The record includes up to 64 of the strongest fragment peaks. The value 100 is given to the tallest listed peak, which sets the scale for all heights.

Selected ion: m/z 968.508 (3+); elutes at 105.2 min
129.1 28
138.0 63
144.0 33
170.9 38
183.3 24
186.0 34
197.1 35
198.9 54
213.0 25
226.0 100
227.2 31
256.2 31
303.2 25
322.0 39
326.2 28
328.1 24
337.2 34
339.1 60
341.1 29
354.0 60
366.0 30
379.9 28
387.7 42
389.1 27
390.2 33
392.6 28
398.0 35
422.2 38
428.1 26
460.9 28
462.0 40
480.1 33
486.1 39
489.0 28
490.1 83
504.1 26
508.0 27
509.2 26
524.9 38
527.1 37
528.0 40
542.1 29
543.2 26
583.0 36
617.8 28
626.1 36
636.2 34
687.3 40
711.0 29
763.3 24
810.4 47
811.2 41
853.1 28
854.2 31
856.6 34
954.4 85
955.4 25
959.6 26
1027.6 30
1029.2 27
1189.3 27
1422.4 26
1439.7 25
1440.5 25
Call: QPIPASSM(ox)PQQIGIPTSSLTQVVHSAGR - 90%
Mods: oxidation on M8
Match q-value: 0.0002
From protein: Serine/threonine-protein kinase WNK1 (WNK1, Q9H4A3)
Position in protein: 1229-1256
Taxon: Homo sapiens
Labelled peaks: 226.0 [b2] | 303.2 [y3] | 339.1 [b3] | 341.1 [b7(2+)] | 390.2 [y4] | 527.1 [y5] | 617.8 [y18(3+)] | 626.1 [y6] | 853.1 [y17-18(2+)] | 954.4 [y9] | 955.4 [y9 iso1] | 1189.3 [b23(2+)] | 1439.7 [y14]

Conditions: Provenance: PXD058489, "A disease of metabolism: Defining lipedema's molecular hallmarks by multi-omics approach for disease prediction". Source species: Homo sapiens. The sample: run type: fraction series; material: subcutaneous adipose tissue; fraction: gel slice 1. Cleaved with trypsin. Acquisition instrument: Orbitrap Fusion Lumos. Fragments were measured at unit resolution, so match them within 0.5 m/z.